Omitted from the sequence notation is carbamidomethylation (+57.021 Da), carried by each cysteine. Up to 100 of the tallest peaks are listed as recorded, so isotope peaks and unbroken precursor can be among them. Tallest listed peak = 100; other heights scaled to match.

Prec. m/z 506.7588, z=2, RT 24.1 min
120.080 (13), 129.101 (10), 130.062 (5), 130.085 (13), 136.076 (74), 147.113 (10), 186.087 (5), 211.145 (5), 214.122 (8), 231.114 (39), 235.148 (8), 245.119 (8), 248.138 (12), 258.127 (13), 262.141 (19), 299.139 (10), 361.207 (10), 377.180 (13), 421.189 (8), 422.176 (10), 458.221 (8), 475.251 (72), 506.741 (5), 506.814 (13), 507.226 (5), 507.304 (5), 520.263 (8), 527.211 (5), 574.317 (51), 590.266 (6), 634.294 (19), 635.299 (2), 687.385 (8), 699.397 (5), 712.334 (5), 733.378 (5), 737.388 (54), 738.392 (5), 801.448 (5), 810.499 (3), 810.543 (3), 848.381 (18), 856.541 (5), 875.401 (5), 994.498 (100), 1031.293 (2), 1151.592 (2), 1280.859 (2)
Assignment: QFYVNVDK
ID confidence: 99%
Modified residues: none
Calculated monoisotopic mass: 1011.5025 Da
Matched intensity: 62%
Observed mass: 1011.503 Da
Marked peaks: 147.113 (y1), 262.141 (y2), 361.207 (y3), 475.251 (y4), 574.317 (y5), 737.388 (y6), 129.101 (y1-18), 130.085 (y1-17), 458.221 (y4-17), 258.127 (b2-18), 421.189 (b3-18), 422.176 (b3-17), 520.263 (b4-18), 634.294 (b5-18), 733.378 (b6-18), 848.381 (b7-18), 248.138 (a2), 377.180 (internal YVN), 120.080 (imm F), 136.076 (imm Y), 635.299 (b5-18 isotope), 738.392 (y6 isotope)

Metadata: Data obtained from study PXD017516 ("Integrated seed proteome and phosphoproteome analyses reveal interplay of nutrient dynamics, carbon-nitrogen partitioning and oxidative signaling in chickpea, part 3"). The sample was prepared from Cicer arietinum. Phenol extraction with methanolic ammonium acetate precipitation, TFE-based in-solution trypsin digestion, TiO2 phosphopeptide enrichment; LC-MS/MS on TripleTOF 6600. Digestion was done with trypsin. Instrument | TripleTOF 6600.